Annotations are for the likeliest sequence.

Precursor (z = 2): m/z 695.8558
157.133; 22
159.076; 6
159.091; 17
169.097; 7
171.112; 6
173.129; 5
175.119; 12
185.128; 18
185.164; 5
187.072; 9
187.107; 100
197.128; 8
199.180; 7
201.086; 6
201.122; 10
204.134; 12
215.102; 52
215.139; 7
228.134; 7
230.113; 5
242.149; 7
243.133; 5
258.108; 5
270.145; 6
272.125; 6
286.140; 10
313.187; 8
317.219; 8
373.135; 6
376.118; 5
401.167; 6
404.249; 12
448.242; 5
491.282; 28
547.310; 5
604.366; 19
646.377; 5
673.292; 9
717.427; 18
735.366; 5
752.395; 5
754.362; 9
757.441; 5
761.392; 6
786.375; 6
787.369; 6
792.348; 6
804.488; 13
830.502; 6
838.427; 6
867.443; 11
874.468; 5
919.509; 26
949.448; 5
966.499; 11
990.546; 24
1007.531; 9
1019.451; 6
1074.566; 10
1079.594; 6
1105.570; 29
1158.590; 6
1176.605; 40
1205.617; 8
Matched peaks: 204.134 y2, 317.219 y3, 404.249 y4, 491.282 y5, 604.366 y6, 804.488 y8, 919.509 y9, 990.546 y10, 1105.570 y11, 1176.605 y12, 215.102 b2, 286.140 b3, 401.167 b4, 1158.590 y12-18, 187.107 a2, 159.076 int AD-28, 171.112 int VA, 173.129 int SL-28, 187.072 int AD, 201.122 int SL, 258.108 int ADA, 373.135 int ADAD
Interpretation: DVADADSLISSLGK (99%)
Mods: none
Elemental formula: C58H99N15O24
Calculated monoisotopic mass: 1389.6987 Da
Precursor error: -1.2 ppm
Intensity explained: 57%
Measured neutral mass: 1389.697 Da
Order not shown by the fragments: D1-V2, S7-L8, G13-K14

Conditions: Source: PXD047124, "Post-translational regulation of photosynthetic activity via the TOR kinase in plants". The sample originates from Nicotiana benthamiana. Proteins were proteolysed with trypsin. Mass spectrometer: Q Exactive. Fragmentation method: HCD.